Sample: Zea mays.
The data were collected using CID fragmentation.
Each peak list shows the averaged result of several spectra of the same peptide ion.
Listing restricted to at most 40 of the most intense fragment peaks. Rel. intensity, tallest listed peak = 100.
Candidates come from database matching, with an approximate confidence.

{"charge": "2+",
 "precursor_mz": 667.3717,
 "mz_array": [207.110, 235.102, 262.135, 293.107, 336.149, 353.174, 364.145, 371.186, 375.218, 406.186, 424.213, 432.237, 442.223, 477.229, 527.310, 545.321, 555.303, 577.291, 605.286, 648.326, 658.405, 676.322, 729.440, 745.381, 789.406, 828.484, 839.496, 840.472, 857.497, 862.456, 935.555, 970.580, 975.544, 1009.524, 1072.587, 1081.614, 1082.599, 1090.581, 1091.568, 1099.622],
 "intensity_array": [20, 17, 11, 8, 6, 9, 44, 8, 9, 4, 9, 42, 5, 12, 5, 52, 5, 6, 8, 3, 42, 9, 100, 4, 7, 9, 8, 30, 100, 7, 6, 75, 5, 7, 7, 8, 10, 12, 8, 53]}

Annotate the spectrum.
y2+ +DK (262.135), y3+ +L (375.218), y4+ +G (432.237), y5+ +L (545.321), y6+ +L (658.405), y7+ +A (729.440), y8+ +Q (857.497), y9+ +L (970.580), y10+ +E (1099.622), b2+ +AY (235.102), b3+ +E (364.145), b4+ +L (477.229), b5+ +Q (605.286), b6+ +A (676.322), b7+ +L (789.406), b10+ +LGL (1072.587), y5-H2O+ (527.310), y8-H2O+ (839.496), y8-NH3+ (840.472), y10-H2O+ (1081.614), y10-NH3+ (1082.599), a2+ (207.110), a3+ (336.149), a5+ (577.291), a6+ (648.326), int(YE) (293.107), int(ELQ-H2O) (353.174), int(ELQ) (371.186), int(YEL) (406.186), int(ELQA) (442.223)

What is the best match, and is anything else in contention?
AYELQALLGLDK
Conf.: 99%
Could also be: none close

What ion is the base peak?
The annotation at m/z 729.440 is y7+, which stands for the last 7 residues (ALLGLDK), charge 1+.

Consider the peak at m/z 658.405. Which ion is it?
For m/z 658.405, the assignment is y6+: the last 6 residues (LLGLDK), charge 1+.